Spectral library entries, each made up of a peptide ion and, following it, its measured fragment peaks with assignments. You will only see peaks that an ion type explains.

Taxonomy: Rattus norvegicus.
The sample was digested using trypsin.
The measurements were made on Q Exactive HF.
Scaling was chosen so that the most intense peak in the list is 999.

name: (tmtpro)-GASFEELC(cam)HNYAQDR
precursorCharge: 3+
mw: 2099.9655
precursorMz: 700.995
mz: [2100.971, 1668.709, 1581.677, 1449.674, 1434.606, 1305.564, 1287.550, 1198.574, 1176.522, 1063.438, 1038.544, 925.459, 903.407, 897.461, 885.400, 796.417, 766.348, 749.322, 667.374, 652.306, 649.363, 639.379, 520.305, 502.295, 489.242, 433.273, 305.215, 175.119, 120.081, 110.071]
intensity: [327, 125, 137, 169, 175, 231, 114, 208, 414, 877, 307, 976, 999, 165, 174, 680, 992, 159, 520, 449, 131, 111, 436, 126, 239, 134, 105, 463, 426, 864]
ion: ["precursor+", "y13+", "y12+", "b10+", "y11+", "y10+", "y10-H2O+", "b8+", "y9+", "y8+", "b7+", "b6+", "y7+", "a6+", "y7-H2O+", "b5+", "y6+", "y6-NH3+", "b4+", "y5+", "b4-H2O+", "a4+", "b3+", "b3-H2O+", "y4+", "b2+", "whole tag", "y1+", "imm F", "imm H"]
Certainty: firm, 99%

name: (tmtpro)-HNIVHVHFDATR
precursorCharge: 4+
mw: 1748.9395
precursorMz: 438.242
mz: [905.528, 845.427, 768.469, 746.358, 669.399, 641.406, 609.299, 556.317, 462.231, 442.273, 414.279, 347.204, 305.215, 237.135, 221.640, 209.140, 175.119, 120.081, 110.071]
intensity: [75, 94, 158, 437, 151, 98, 238, 297, 126, 135, 47, 149, 202, 136, 128, 93, 85, 97, 999]
ion: ["b5+", "y7+", "b4+", "y6+", "b3+", "a3+", "y5+", "b2+", "y4+", "b1+", "a1+", "y3+", "whole tag", "internal-VH", "b1++", "internal-VH-CO", "y1+", "imm F", "imm H"]
Certainty: firm, 99%

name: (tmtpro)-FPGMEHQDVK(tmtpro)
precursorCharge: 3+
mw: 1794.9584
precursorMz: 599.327
mz: [1795.961, 1344.692, 1246.583, 1131.558, 1003.500, 975.505, 930.533, 866.441, 838.446, 793.475, 776.451, 775.464, 737.399, 709.403, 680.282, 665.416, 606.357, 552.224, 550.389, 452.283, 451.320, 424.288, 305.215, 266.125, 110.071]
intensity: [120, 264, 224, 69, 182, 89, 140, 540, 94, 212, 79, 65, 226, 74, 48, 323, 207, 55, 200, 424, 320, 78, 95, 47, 999]
ion: ["precursor+", "y9+", "b8+", "b7+", "b6+", "a6+", "y5+", "b5+", "a5+", "y4+", "y4-NH3+", "y4-H2O+", "b4+", "a4+", "internal-PGMEHQ", "y3+", "b3+", "internal-PGMEH", "y2+", "b1+", "y1+", "a1+", "whole tag", "internal-HQ", "imm H"]
Certainty: firm, 99%

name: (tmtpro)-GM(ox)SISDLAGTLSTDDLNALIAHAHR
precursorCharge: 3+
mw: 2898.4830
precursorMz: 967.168
mz: [1804.932, 1646.863, 1533.779, 1446.746, 1345.700, 1253.638, 1235.627, 1230.673, 1152.590, 1115.645, 1095.568, 1031.569, 1024.531, 1002.561, 960.534, 911.447, 893.437, 888.517, 847.448, 817.480, 796.419, 709.387, 704.396, 691.378, 596.304, 591.312, 520.274, 383.215, 312.179, 175.119, 110.071]
intensity: [192, 185, 584, 357, 344, 219, 235, 298, 219, 291, 475, 198, 497, 470, 191, 999, 128, 277, 349, 325, 153, 460, 368, 161, 189, 473, 242, 175, 122, 208, 175]
ion: ["y17+", "y15+", "y14+", "y13+", "y12+", "b10+", "b10-H2O+", "y11+", "b9+", "y10+", "b8+", "b8-CH4SO+", "b7+", "y9+", "b7-CH4SO+", "b6+", "b6-H2O+", "y8+", "b6-CH4SO+", "y7+", "b5+", "b4+", "y6+", "b4-H2O+", "b3+", "y5+", "y4+", "y3+", "y2+", "y1+", "imm H"]
Certainty: firm, 99%

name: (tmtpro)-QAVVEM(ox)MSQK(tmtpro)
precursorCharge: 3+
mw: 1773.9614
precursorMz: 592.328
mz: [978.526, 914.526, 831.490, 797.451, 702.447, 666.411, 603.379, 579.379, 575.384, 562.352, 504.310, 451.320, 433.273, 376.154, 305.214, 277.085, 259.075, 229.118]
intensity: [114, 64, 469, 150, 583, 396, 999, 225, 139, 181, 543, 487, 185, 62, 109, 120, 83, 83]
ion: ["b6+", "b6-CH4SO+", "b5+", "y4+", "b4+", "y3+", "b3+", "y2+", "a3+", "y2-NH3+", "b2+", "y1+", "b1+", "internal-VEM(ox)", "whole tag", "internal-EM(ox)", "internal-EM(ox)-H2O", "internal-VE"]
Certainty: firm, 99%

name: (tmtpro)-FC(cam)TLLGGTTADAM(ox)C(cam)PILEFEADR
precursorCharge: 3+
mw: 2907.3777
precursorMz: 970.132
mz: [1589.726, 1582.688, 1518.690, 1512.771, 1467.660, 1441.733, 1403.663, 1396.622, 1332.626, 1308.696, 1249.588, 1237.657, 1154.620, 1136.610, 1089.558, 1053.573, 996.551, 992.506, 939.529, 879.421, 826.445, 808.435, 798.452, 766.337, 695.351, 637.294, 612.313, 490.226, 452.283, 371.175, 361.183, 175.119]
intensity: [72, 63, 153, 66, 59, 107, 144, 81, 181, 82, 444, 184, 149, 70, 999, 238, 320, 101, 751, 366, 939, 156, 125, 304, 130, 283, 120, 86, 92, 67, 121, 215]
ion: ["y14-CH4SO+", "y13+", "y13-CH4SO+", "b12+", "y12+", "b11+", "y12-CH4SO+", "y11+", "y11-CH4SO+", "b10-H2O+", "y10+", "b9-H2O+", "b8+", "b8-H2O+", "y9+", "b7+", "b6+", "y8+", "b5+", "y7+", "b4+", "b4-H2O+", "a4+", "y6+", "b3-H2O+", "y5+", "b2+", "y4+", "b1+", "internal-C(cam)PI", "y3+", "y1+"]
Certainty: firm, 99%